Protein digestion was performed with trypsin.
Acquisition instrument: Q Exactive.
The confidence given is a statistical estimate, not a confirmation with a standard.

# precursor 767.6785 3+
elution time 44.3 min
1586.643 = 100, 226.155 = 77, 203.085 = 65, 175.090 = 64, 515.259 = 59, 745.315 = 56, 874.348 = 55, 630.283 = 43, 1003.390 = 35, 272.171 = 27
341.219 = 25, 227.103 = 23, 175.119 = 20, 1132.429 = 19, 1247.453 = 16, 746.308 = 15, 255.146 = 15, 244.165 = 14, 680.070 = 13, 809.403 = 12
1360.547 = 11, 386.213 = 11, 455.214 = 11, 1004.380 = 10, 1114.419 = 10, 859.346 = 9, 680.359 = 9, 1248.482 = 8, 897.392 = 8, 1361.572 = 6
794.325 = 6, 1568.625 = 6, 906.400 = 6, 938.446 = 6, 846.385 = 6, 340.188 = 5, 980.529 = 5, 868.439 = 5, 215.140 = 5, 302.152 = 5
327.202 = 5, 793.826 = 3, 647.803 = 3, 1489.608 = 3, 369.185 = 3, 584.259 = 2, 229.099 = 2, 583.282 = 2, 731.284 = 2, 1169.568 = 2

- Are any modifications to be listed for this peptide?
  No, there is none to report.

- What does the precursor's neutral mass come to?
  First m/z − 1.00728, then × 3: 2300.014 Da.

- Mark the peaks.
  [(175.119, "y1"), (272.171, "y2"), (386.213, "y3"), (515.259, "y4"), (630.283, "y5"), (745.315, "y6"), (874.348, "y7"), (1003.390, "y8"), (1132.429, "y9"), (1247.453, "y10"), (1360.547, "y11"), (1489.608, "y12"), (1586.643, "y13"), (793.826, "y13++"), (906.400, "y15++"), (203.085, "b2"), (302.152, "b3"), (1169.568, "b11"), (255.146, "y2-NH3"), (369.185, "y3-NH3"), (1114.419, "y9-H2O"), (1568.625, "y13-H2O"), (897.392, "y15-H2O++"), (175.090, "a2"), (226.155, "int(PK)"), (227.103, "int(PE)"), (327.202, "int(TPK)"), (340.188, "int(PEL)"), (455.214, "int(PELD)"), (584.259, "int(PELDE)"), (680.359, "int(PKPELD)")]

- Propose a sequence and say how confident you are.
  AMVSTPKPELDEEEDDENPR
Reliability: 99%
Lower-ranked matches: none

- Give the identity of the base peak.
  m/z 1586.643: y13, the last 13 residues (PELDEEEDDENPR), charge 1+.